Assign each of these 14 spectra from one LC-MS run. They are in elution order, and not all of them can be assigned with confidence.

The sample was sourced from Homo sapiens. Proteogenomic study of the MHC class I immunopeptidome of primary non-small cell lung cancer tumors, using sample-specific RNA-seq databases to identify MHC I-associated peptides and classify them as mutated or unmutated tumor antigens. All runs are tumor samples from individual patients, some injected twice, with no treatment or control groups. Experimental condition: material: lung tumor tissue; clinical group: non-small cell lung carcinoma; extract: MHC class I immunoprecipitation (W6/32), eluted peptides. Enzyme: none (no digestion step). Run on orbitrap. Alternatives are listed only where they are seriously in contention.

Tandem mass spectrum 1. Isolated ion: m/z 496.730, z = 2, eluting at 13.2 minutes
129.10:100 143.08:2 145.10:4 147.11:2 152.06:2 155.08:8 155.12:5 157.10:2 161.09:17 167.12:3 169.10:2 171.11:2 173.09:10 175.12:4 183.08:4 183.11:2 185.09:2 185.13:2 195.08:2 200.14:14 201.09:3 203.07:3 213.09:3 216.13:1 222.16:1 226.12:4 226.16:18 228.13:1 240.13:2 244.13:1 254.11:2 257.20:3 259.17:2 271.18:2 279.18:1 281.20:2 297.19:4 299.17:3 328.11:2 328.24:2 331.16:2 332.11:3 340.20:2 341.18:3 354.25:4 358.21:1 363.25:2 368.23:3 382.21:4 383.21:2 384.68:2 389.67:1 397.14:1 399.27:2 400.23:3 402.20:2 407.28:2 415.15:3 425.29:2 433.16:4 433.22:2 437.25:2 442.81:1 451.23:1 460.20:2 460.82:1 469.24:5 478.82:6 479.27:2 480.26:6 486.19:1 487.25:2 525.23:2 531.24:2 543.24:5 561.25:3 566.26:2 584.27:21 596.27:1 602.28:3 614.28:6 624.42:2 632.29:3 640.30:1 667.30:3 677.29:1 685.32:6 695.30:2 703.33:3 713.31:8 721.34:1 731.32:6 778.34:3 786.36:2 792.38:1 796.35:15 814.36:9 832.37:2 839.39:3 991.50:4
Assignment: EAAKSDETAA (99%)
Assignments:
  584.27 b6-H2O
  161.09 y2
  173.09 a2
  814.36 b8-H2O
  713.31 b7-H2O
  731.32 b7
  469.24 b5-H2O
  183.08 b2-H2O
  433.16 internal SDET
  382.21 b4-H2O
  703.33 y7-H2O
  332.11 internal SDE
  602.28 b6
  201.09 b2
  832.37 b8
  271.18 internal AAK
  254.11 b3-H2O
  460.20 internal KSDE
  402.20 internal AKSD
  143.08 y2-H2O
  331.16 internal KSD
  487.25 b5
  721.34 y7
  358.21 internal AAKS
  244.13 b5++
  792.38 y8

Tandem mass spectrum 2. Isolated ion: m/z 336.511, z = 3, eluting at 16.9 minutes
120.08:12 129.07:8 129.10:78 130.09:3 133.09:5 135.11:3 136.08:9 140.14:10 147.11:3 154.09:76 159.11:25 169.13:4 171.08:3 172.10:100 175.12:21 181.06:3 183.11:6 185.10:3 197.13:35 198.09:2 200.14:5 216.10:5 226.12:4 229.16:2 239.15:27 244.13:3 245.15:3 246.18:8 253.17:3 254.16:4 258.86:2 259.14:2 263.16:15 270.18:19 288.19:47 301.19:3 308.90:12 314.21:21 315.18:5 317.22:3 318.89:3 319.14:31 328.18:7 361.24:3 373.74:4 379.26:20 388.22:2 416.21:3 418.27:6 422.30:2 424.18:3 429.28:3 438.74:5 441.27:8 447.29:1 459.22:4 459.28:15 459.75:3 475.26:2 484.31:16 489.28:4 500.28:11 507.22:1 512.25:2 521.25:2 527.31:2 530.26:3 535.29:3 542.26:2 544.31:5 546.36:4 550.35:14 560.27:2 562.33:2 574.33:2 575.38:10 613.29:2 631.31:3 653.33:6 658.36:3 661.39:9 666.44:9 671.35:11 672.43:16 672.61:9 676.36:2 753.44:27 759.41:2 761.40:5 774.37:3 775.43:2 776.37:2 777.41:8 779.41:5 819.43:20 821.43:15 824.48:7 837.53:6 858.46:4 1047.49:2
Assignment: MTNDKTAKV (90%)
Assignments:
  159.11 y3++
  661.39 y6
  246.18 y2
  418.27 y4
  438.74 y8++
  858.46 y8-H2O
  546.36 y5
  317.22 y3
  775.43 y7
  229.16 y2-NH3
  388.22 y7++

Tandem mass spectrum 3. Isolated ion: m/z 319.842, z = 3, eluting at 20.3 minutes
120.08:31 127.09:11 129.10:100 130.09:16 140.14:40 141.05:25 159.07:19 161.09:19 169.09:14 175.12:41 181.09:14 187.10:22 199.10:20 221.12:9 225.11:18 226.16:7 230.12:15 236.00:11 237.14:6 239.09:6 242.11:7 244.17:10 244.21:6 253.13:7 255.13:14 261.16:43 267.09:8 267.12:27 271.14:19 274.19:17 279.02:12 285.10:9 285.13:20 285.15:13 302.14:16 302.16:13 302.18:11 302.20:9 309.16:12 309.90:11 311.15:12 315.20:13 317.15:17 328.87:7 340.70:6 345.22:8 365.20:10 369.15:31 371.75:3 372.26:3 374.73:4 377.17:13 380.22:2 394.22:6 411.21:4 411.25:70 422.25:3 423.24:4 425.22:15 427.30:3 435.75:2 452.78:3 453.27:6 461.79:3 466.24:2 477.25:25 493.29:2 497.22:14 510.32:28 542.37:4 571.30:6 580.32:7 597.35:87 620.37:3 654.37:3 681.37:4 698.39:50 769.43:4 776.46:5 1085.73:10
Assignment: TSATSVHVR (99%)
Assignments:
  597.35 y5
  411.25 y3
  698.39 y6
  175.12 y1
  510.32 y4
  161.09 a2
  274.19 y2
  425.22 internal TSVH
  580.32 y5-NH3
  242.11 b3-H2O
  340.70 y6-H2O++
  394.22 y3-NH3
  681.37 y6-NH3
  423.24 internal SVHV
  769.43 y7
  493.29 y4-NH3

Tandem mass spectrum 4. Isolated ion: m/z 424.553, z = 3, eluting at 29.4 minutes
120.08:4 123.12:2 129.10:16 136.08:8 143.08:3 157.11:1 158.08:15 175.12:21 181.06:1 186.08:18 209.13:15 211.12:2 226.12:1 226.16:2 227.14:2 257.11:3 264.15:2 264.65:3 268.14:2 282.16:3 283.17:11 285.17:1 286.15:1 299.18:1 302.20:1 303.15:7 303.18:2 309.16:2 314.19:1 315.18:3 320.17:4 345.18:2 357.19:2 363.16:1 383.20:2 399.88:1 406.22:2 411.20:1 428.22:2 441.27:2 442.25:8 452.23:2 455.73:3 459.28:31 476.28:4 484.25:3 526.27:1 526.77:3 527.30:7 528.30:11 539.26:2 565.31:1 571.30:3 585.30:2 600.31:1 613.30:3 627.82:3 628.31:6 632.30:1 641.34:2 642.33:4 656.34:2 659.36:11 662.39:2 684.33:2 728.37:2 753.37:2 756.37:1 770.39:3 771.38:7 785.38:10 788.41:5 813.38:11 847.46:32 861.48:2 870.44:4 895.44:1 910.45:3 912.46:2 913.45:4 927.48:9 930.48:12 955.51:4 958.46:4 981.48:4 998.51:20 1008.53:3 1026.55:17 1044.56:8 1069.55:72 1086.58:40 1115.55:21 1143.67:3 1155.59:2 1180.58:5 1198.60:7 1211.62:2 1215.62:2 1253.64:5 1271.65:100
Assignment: RETPEAEAGRR (65%) / RETPEAAEGRR (5%)
Assignments under the best match:
  1271.65 precursor
  459.28 y4
  175.12 y1
  1115.55 y10
  813.38 b7
  659.36 y6
  785.38 a7
  442.25 y4-NH3
  771.38 y7-NH3
  788.41 y7
  642.33 y6-NH3
  613.30 b5
  770.39 y7-H2O
  571.30 y5-NH3
  484.25 b4
  441.27 y4-H2O
  585.30 a5
  684.33 b6
  656.34 a6
  641.34 y6-H2O
  268.14 b2-H2O
  157.11 y1-H2O
  286.15 b2
  314.19 y2-NH3

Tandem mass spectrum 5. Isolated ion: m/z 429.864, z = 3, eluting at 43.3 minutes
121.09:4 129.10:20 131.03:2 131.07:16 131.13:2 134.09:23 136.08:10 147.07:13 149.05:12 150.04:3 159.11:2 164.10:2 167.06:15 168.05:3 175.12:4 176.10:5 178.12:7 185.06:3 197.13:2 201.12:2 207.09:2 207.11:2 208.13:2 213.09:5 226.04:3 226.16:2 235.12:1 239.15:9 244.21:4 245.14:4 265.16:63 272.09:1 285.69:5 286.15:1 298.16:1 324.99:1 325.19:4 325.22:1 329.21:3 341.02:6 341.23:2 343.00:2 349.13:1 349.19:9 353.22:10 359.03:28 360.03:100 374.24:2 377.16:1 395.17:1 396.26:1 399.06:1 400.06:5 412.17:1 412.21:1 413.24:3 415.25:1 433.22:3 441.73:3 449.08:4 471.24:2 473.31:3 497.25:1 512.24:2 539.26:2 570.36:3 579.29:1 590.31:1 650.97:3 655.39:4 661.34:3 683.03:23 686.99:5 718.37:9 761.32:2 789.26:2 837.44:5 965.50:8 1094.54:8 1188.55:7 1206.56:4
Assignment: REFERFQEM(+15.99) (90%)
Assignments:
  718.37 b5
  433.22 b3
  286.15 b2
  497.25 b7++

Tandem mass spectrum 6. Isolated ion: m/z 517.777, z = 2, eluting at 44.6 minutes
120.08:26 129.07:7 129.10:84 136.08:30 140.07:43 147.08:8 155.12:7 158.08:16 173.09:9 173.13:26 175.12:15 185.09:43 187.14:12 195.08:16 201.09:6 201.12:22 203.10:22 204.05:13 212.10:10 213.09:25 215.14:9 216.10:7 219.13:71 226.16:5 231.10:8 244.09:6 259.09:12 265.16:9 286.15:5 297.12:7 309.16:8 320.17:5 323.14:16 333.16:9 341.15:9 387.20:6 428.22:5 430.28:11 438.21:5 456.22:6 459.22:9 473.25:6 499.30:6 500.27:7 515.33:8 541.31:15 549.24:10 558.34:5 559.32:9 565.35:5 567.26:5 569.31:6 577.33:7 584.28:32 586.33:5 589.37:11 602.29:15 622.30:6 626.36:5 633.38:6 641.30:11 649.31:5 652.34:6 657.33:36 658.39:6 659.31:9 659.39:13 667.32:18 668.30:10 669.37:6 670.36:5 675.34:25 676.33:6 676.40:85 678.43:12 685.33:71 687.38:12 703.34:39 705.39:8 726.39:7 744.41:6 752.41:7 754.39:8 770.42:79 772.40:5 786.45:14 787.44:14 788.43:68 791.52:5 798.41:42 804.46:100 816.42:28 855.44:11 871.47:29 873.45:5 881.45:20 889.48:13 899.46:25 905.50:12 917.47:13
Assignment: ETQSRTITV (99%)
Assignments:
  804.46 y7
  676.40 y6
  685.33 b6-H2O
  219.13 y2
  788.43 a7
  798.41 b7-H2O
  703.34 b6
  584.28 b5-H2O
  816.42 b7
  675.34 a6
  213.09 b2-H2O
  899.46 b8-H2O
  203.10 a2
  201.12 y2-H2O
  602.29 b5
  787.44 y7-NH3
  786.45 y7-H2O
  917.47 b8
  889.48 a8
  905.50 y8
  589.37 y5
  341.15 b3-H2O
  231.10 b2
  473.25 internal TQSR
  658.39 y6-H2O

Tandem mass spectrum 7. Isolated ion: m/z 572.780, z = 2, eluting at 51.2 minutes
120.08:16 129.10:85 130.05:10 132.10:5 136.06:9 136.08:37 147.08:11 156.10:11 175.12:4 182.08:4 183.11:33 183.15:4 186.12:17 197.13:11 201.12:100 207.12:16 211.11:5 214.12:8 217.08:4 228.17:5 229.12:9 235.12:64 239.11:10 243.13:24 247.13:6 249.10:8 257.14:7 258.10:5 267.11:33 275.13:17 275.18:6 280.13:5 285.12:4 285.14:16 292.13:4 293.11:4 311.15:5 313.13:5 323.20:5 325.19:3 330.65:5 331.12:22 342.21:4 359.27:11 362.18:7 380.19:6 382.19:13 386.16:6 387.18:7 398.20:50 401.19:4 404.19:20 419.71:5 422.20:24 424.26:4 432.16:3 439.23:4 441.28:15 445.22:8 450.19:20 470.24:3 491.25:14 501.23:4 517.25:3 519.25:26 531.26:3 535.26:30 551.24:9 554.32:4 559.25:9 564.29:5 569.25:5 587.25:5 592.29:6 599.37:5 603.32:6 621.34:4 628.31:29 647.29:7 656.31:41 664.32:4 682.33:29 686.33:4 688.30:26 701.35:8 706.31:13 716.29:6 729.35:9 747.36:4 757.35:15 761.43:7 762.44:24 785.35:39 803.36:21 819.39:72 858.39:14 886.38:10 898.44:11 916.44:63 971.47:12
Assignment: EVPHFHHEL (99%)
Assignments:
  201.12 a2
  819.39 y6
  916.44 y7
  398.20 y3
  656.31 internal PHFHH
  785.35 internal PHFHHE
  535.26 y4
  682.33 y5
  519.25 internal PHFH
  243.13 y2-H2O
  422.20 internal HFH
  120.08 imm. F
  382.19 internal PHF
  898.44 y7-H2O
  551.24 internal FHHE
  229.12 b2
  729.35 b6-H2O
  559.25 internal HFHH
  445.22 b4-H2O
  380.19 y3-H2O
  592.29 b5-H2O
  132.10 y1
  211.11 b2-H2O
  401.19 y6-H2O++
  664.32 y5-H2O
  747.36 b6
  517.25 y4-H2O

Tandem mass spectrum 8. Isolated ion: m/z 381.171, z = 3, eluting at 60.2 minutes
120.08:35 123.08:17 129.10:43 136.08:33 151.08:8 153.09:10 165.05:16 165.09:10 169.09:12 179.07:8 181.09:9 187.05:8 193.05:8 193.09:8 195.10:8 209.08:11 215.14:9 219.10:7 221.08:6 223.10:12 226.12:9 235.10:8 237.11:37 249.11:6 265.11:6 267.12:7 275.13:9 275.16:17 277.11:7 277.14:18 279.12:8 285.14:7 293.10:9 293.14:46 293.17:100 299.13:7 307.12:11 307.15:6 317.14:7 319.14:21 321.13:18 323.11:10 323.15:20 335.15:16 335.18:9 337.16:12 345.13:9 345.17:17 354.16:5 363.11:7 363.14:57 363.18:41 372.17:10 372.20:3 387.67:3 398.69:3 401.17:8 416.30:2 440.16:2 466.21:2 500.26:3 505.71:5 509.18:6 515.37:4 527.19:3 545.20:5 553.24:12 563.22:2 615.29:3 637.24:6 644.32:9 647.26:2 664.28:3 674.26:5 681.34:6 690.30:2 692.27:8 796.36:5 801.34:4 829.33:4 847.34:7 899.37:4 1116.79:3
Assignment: LECDKSFHY (90%)
Assignments:
  120.08 imm. F
  136.08 imm. Y
  319.14 y2
  553.24 y4
  215.14 a2
  681.34 y5
  796.36 y6
  505.71 y8-H2O++
  899.37 y7
  398.69 y6++
  466.21 y3

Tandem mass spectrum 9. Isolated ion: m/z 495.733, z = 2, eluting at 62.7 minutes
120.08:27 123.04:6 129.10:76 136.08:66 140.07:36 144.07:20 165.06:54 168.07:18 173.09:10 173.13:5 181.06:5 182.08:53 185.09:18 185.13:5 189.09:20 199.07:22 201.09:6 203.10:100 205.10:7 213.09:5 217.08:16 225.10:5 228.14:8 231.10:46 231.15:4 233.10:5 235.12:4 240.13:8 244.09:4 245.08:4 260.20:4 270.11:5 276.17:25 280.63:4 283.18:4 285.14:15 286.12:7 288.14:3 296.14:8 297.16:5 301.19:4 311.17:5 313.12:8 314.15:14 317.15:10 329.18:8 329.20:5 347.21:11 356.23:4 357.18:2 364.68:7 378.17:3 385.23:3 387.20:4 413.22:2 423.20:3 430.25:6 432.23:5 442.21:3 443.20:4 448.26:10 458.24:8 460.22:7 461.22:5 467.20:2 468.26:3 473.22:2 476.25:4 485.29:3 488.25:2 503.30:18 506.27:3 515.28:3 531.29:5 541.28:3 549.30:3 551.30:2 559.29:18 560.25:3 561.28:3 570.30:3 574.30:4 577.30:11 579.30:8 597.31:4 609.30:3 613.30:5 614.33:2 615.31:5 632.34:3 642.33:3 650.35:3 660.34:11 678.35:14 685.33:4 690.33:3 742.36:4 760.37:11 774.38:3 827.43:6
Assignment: TEFKATMY (99%)
Assignments:
  203.10 a2
  136.08 imm. Y
  182.08 y1
  231.10 b2
  120.08 imm. F
  559.29 b5-H2O
  678.35 b6
  660.34 b6-H2O
  347.21 internal FKA
  577.30 b5
  760.37 y6
  448.26 internal FKAT
  313.12 y2
  432.23 internal KATM
  613.30 y5
  213.09 b2-H2O
  301.19 internal KAT
  283.18 internal KAT-H2O
  742.36 y6-H2O
  476.25 internal EFKA
  378.17 b3
  549.30 a5
  506.27 b4
  650.35 a6
  467.20 y4-H2O
  488.25 b4-H2O

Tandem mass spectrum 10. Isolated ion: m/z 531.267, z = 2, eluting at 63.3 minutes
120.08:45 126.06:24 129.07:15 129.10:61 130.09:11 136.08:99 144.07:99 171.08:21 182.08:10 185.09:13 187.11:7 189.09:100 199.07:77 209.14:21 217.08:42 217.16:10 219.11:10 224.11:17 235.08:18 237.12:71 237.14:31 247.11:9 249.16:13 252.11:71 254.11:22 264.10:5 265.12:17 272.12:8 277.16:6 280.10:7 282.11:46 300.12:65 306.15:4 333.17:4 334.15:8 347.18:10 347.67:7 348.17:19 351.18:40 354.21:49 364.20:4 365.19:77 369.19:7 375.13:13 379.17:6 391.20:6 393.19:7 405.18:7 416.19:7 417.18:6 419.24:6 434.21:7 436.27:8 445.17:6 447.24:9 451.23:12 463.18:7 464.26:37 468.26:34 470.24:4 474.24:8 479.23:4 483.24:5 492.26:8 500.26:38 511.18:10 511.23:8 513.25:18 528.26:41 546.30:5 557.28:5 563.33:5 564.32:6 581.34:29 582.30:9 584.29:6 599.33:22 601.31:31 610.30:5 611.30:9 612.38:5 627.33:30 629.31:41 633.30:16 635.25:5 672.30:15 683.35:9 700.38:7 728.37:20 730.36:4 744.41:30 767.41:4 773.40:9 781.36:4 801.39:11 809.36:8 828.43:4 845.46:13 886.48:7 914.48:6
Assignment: DTTYINHVV (99%)
Assignments:
  189.09 a2
  136.08 imm. Y
  199.07 b2-H2O
  365.19 internal INH
  300.12 b3-H2O
  354.21 y3
  217.08 b2
  528.26 internal YINH
  351.18 internal NHV
  464.26 internal INHV
  468.26 y4
  744.41 y6
  581.34 y5
  845.46 y7
  451.23 y4-NH3
  217.16 y2
  463.18 b4-H2O
  564.32 y5-NH3
  391.20 internal YIN
  828.43 y7-NH3

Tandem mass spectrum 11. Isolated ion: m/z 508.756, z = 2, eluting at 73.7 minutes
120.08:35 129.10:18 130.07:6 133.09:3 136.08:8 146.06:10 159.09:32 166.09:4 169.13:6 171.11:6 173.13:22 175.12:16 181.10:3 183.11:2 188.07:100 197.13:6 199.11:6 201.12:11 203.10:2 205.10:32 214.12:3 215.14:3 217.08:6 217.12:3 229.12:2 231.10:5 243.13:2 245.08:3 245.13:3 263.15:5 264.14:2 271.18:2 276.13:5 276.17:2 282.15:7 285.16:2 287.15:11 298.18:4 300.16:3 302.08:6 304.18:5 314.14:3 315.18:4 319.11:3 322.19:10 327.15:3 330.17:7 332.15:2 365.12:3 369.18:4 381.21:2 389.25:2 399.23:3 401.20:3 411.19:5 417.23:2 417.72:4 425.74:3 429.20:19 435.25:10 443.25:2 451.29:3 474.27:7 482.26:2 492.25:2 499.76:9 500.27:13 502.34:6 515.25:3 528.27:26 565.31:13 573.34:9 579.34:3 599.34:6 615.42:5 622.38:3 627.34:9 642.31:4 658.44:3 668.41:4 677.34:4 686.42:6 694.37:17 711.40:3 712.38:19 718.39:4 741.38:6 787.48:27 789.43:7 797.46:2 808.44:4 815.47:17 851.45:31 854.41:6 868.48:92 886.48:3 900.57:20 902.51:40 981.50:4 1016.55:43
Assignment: VPTTEVNAW (90%)
Assignments:
  205.10 y1
  159.09 imm. W
  528.27 b5
  500.27 a5
  627.34 b6
  169.13 a2
  741.38 b7
  197.13 b2
  599.34 a6
  276.13 y2
  298.18 b3
  399.23 b4
  381.21 b4-H2O

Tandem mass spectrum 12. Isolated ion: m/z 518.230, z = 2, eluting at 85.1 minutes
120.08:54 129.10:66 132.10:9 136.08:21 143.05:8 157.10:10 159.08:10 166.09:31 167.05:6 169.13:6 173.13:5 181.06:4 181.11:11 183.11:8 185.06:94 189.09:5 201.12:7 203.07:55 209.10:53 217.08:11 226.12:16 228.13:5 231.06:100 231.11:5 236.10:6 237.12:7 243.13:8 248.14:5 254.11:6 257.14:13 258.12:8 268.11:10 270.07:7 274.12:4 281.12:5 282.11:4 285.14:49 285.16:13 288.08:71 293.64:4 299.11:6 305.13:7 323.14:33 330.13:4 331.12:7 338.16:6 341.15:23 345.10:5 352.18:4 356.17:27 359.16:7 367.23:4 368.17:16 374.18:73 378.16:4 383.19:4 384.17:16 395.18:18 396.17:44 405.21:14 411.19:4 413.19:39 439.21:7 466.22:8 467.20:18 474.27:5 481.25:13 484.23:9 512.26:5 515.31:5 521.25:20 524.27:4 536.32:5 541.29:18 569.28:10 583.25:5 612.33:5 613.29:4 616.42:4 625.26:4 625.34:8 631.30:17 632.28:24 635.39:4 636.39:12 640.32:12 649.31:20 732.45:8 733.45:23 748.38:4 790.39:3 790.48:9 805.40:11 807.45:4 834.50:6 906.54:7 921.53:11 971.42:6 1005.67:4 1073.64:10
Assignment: DDGVQFHAF (99%)
Assignments:
  231.06 b2
  374.18 y3
  288.08 b3
  203.07 a2
  120.08 imm. F
  413.19 internal QFH
  166.09 y1
  356.17 y3-H2O
  632.28 y5-NH3
  649.31 y5
  521.25 y4
  285.16 internal GVQ
  805.40 y7
  484.23 internal QFHA
  237.12 y2
  270.07 b3-H2O
  512.26 internal VQFH
  748.38 y6

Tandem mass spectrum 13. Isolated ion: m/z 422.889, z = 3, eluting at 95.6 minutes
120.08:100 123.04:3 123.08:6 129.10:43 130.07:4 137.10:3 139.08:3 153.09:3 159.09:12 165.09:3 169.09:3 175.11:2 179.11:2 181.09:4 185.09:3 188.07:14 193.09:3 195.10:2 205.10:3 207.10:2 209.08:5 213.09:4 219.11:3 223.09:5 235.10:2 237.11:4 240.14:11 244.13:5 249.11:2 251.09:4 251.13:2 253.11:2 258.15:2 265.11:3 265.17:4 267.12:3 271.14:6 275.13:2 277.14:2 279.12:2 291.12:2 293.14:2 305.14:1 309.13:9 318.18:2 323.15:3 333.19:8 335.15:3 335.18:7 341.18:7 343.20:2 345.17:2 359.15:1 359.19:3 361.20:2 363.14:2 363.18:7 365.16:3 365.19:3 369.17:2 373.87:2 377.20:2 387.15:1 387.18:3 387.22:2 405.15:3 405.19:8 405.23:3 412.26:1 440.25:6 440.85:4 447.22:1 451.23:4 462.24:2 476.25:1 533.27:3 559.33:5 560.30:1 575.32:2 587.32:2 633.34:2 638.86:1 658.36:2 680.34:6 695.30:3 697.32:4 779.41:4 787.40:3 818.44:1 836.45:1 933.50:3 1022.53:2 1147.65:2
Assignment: FPDKVFAEKW (99%)
Assignments:
  120.08 imm. F
  159.09 imm. W
  333.19 y2
  341.18 internal PDK
  440.25 internal PDKV
  680.34 y5
  559.33 a5
  779.41 y6
  205.10 y1
  533.27 y4
  359.19 b6-NH3++
  1022.53 y8
  318.18 internal VFA
  373.87 y9+++
  658.36 internal PDKVFA
  587.32 b5
  343.20 internal DKV
  462.24 y3
  560.30 y9++
  476.25 internal FAEK
  447.22 internal VFAE

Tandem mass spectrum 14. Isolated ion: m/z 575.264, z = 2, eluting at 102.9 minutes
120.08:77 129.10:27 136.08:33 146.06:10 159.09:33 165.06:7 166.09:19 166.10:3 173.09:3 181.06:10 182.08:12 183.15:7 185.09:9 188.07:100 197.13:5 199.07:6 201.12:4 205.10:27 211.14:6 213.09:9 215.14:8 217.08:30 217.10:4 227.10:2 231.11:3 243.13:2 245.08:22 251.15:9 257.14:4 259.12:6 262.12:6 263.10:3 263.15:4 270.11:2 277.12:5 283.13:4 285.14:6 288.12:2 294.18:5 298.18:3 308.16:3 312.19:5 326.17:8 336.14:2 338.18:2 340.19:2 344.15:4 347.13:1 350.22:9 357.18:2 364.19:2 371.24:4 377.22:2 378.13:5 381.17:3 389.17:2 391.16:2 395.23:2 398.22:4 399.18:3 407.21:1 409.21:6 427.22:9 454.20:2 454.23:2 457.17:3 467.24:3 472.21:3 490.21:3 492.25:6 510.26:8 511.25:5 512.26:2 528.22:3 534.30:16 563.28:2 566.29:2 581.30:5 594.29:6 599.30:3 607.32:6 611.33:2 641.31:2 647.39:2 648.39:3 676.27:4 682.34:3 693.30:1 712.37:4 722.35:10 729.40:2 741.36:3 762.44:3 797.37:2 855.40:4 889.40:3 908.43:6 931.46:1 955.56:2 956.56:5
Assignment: DEVLHFNEF (99%)
Assignments:
  120.08 imm. F
  217.08 a2
  245.08 b2
  166.09 y1
  350.22 internal VLH
  594.29 b5
  277.12 y2-H2O
  398.22 internal LHF
  676.27 y5-NH3
  344.15 b3
  855.40 b7
  528.22 internal HFNE
  741.36 b6
  399.18 internal HFN
  566.29 a5
  512.26 internal LHFN
  391.16 y3-H2O
  693.30 y5